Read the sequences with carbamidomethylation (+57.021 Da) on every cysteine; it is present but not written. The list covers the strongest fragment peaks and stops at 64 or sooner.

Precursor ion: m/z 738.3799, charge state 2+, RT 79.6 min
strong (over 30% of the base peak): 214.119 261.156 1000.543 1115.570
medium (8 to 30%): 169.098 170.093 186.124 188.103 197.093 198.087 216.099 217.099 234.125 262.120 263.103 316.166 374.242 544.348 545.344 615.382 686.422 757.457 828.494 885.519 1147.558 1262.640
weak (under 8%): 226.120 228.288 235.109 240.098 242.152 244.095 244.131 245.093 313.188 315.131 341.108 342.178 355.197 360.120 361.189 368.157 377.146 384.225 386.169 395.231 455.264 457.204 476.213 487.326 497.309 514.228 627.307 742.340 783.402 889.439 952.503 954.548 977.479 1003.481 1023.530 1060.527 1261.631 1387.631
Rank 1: VDFDNGAAAAGLINK - very likely, 95%
Modified residues: none; Elemental formula: C64H102N18O22; Mass error: +2.5 ppm; Bonds covered: 9 of 14; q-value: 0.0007; Order not shown by the fragments: V1-N5, N14-K15
Assigned peaks: b(2)-H2O 197.09 | AAA internal 214.12 | AGL internal 242.15 | y(2)-NH3 244.13 | y(2) 261.16 | AAGL internal 313.19 | y(3) 374.24 | FDN internal 377.15 | y(4) 487.33 | y(5) 544.35 | y(6) 615.38 | y(7) 686.42 | y(8) 757.46 | y(9) 828.49 | y(10) 885.52

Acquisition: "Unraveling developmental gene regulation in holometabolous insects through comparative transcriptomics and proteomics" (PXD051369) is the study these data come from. Taxonomy: Bombyx mori. Sample conditions: material: whole animal; time: pupa, day 3 post-pupation; stage: pupa. Protease: trypsin. Setup: Orbitrap Exploris 480, HCD.